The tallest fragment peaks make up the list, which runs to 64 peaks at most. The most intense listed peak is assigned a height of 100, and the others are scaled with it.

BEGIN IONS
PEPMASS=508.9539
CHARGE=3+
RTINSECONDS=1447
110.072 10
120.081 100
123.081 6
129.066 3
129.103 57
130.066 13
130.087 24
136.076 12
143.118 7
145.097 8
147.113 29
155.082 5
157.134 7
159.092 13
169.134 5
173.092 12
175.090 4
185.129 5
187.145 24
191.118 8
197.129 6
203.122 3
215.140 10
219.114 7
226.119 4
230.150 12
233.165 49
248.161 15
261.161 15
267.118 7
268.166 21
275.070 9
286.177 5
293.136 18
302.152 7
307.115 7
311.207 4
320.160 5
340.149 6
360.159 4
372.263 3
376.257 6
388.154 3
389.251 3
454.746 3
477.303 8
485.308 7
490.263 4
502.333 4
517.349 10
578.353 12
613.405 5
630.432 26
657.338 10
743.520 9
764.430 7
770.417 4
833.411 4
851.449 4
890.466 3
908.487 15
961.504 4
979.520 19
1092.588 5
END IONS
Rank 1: LFATLAGSWTTKTK
Confidence in the match: 99%
Runners-up: none
PTMs: none; Chemical formula: C71H113N17O20; Precursor error: +3.3 ppm; Explained intensity: 71%; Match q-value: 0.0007; Taxon: Nitrospira moscoviensis; Measured neutral mass: 1523.840 Da; Stretches of unproven order: L1-F2, A3-L5, G7-S8
Ion assignments: [(120.08, "imm F"), (129.07, "internal AG"), (129.10, "y1-H2O"), (130.09, "y1-NH3"), (145.10, "internal AT-CO"), (147.11, "y1"), (155.08, "internal AT-H2O"), (157.13, "internal LA-CO"), (159.09, "imm W"), (173.09, "internal AT"), (185.13, "internal LA"), (187.15, "internal TL-CO"), (191.12, "internal FA-CO"), (197.13, "internal TL-H2O"), (215.14, "internal TL"), (219.11, "internal FA"), (230.15, "y2-H2O"), (233.17, "a2"), (248.16, "y2"), (261.16, "b2"), (268.17, "internal ATL-H2O"), (286.18, "internal ATL"), (302.15, "internal FAT-H2O"), (320.16, "internal FAT"), (376.26, "y3"), (454.75, "y8^2+"), (477.30, "y4"), (490.26, "y9^2+"), (578.35, "y5"), (764.43, "y6"), (890.47, "y8-H2O"), (908.49, "y8"), (961.50, "y9-H2O"), (979.52, "y9")]

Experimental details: The sample was prepared from Nitrospira moscoviensis. The sample: strain: M-1; genome: NZ_CP011801.1; material: cells; medium: NOB mineral salts medium with nitrite; setting: membrane bioreactor, steady state; extract: membrane protein fraction (DDM solubilised). The peptides result from digestion with trypsin. MS/MS acquired on Q Exactive.